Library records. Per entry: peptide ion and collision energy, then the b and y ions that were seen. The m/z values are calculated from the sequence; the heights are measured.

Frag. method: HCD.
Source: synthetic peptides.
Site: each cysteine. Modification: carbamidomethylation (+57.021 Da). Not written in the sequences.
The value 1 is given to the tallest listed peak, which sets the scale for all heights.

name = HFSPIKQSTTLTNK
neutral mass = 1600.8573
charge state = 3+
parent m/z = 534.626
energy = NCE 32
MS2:
147.1128 0.210 y1 | 235.1133 0.050 b4++ | 261.1557 0.300 y2 | 285.1346 1.000 b2
355.7029 0.010 b6++ | 362.2034 0.360 y3 | 372.1666 0.410 b3 | 419.7321 0.240 b7++
446.7404 0.030 y8++ | 463.2481 0.080 b8++ | 469.2194 0.110 b4 | 475.2875 0.170 y4
510.7878 0.230 y9++ | 513.7720 0.020 b9++ | 564.2958 0.110 b10++ | 567.3299 0.020 y10++
576.3351 0.250 y5 | 582.3035 0.760 b5 | 615.8563 0.210 y11++ | 620.8379 0.030 b11++
659.3723 0.430 y12++ | 671.3617 0.020 b12++ | 677.3828 0.260 y6 | 710.3984 0.290 b6
728.3832 0.050 b13++ | 732.9065 0.200 y13++ | 764.4149 0.710 y7 | 838.4570 0.020 b7
892.4734 0.360 y8 | 1020.5684 0.130 y9 | 1133.6525 0.020 y10 | 1230.7052 0.020 y11
END

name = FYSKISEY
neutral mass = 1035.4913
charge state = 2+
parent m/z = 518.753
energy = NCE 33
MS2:
182.0812 0.570 y1 | 311.1390 0.180 b2 | 398.1558 0.100 y3 | 511.2399 0.080 y4
526.2660 0.040 b4 | 639.3348 0.200 y5 | 726.3668 1.000 y6 | 855.4247 0.060 b7
889.4302 0.240 y7
END

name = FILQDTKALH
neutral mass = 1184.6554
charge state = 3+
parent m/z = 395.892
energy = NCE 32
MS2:
156.0768 1.000 y1 | 261.1598 0.110 b2 | 269.1608 0.200 y2 | 285.1739 0.200 y5++
340.1979 0.300 y3 | 406.7167 0.200 y7++ | 463.2587 0.220 y8++ | 468.2929 0.180 y4
569.3406 0.210 y5 | 684.3675 0.600 y6 | 812.4261 0.210 y7
END

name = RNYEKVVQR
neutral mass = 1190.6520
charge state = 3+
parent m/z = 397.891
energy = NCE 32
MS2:
175.1190 0.330 y1 | 201.6266 0.020 y3++ | 251.1608 0.010 y4++ | 271.1513 0.190 b2
303.1775 0.270 y2 | 315.2083 0.020 y5++ | 395.7140 0.130 b6++ | 402.2459 1.000 y3
434.2146 0.340 b3 | 501.3144 0.770 y4 | 563.2573 0.580 b4 | 629.4093 0.190 y5
691.3522 0.350 b5 | 758.4519 0.030 y6 | 790.4206 0.030 b6
END

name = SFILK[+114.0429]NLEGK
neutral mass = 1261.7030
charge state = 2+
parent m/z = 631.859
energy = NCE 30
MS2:
147.1128 0.080 y1 | 204.1343 0.370 y2 | 235.1077 0.760 b2 | 333.1768 0.110 y3
348.1918 0.540 b3 | 446.2609 0.080 y4 | 458.2665 0.150 y7++ | 461.2758 0.090 b4
514.8086 0.380 y8++ | 560.3038 0.350 y5 | 588.3428 0.110 y9++ | 703.4138 0.100 b5
802.4418 0.780 y6 | 915.5258 1.000 y7 | 1028.6099 0.510 y8 | 1059.5834 0.110 b8
END

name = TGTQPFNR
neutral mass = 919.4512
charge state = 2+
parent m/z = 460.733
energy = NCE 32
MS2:
159.0764 0.100 b2 | 175.1190 0.050 y1 | 260.1241 0.040 b3 | 267.1452 0.040 y4++
289.1619 0.040 y2 | 436.2303 0.040 y3 | 533.2831 1.000 y4 | 661.3416 0.120 y5
762.3893 0.060 y6 | 819.4108 0.050 y7
END

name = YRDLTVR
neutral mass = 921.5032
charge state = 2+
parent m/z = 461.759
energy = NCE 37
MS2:
175.1190 1.000 y1 | 274.1874 0.090 y2 | 320.1717 0.140 b2 | 325.1689 0.040 b5++
375.2350 0.170 y3 | 380.2272 0.120 y6++ | 435.1987 0.320 b3 | 488.3191 0.540 y4
548.2827 0.170 b4 | 603.3461 0.790 y5 | 649.3304 0.460 b5 | 748.3988 0.130 b6
END

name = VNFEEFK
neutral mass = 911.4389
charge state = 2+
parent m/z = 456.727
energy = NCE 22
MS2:
147.1128 0.090 y1 | 214.1186 0.700 b2 | 294.1812 0.190 y2 | 350.1711 0.050 y5++
361.1870 0.050 b3 | 407.1925 0.050 y6++ | 423.2238 0.120 y3 | 490.2296 0.010 b4
552.2664 0.190 y4 | 619.2722 0.020 b5 | 699.3348 1.000 y5 | 813.3777 0.610 y6
END

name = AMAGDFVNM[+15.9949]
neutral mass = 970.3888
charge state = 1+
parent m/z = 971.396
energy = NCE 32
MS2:
166.0532 0.230 y1 | 203.0849 0.260 b2 | 274.1220 0.080 b3 | 280.0962 1.000 y2
379.1646 0.190 y3 | 446.1704 0.360 b5 | 593.2388 0.360 b6 | 692.3073 0.130 b7
END